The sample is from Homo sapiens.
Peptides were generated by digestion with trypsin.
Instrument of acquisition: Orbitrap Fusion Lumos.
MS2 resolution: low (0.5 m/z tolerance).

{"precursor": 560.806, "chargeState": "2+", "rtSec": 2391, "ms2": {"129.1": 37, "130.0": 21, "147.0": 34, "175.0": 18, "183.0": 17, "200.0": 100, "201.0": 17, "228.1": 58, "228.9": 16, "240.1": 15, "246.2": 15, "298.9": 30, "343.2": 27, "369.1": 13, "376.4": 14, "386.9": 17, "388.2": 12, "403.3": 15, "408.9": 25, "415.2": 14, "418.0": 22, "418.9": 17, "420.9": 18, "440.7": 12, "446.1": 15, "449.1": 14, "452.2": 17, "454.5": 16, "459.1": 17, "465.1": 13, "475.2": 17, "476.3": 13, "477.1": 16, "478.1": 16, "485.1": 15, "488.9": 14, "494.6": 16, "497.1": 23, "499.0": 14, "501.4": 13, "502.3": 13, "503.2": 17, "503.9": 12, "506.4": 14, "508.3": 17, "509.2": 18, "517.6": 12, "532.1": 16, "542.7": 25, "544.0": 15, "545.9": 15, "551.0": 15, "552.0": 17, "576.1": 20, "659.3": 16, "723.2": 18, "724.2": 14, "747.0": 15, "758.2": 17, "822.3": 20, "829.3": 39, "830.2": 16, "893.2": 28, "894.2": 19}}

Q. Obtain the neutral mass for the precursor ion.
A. Neutral mass: 1119.597 Da; formula: (m/z − 1.00728) × 2.

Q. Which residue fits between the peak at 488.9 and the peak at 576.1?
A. Gap 87.2: serine (S), residue mass 87.0.

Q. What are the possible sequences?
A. NLAVM[+15.9949]SDKVK
Conf.: confident
Competing matches: none close

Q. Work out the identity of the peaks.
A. [(200.0, "a2"), (228.1, "b2"), (129.1, "y1-18"), (147.0, "y1"), (298.9, "b3"), (893.2, "y8"), (822.3, "y7"), (576.1, "y5"), (894.2, "y8 M+1"), (723.2, "y6"), (747.0, "b7"), (488.9, "y4")]

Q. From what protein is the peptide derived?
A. Spectrin alpha chain, erythrocytic 1 (SPTA1, P02549), residues 312 to 321.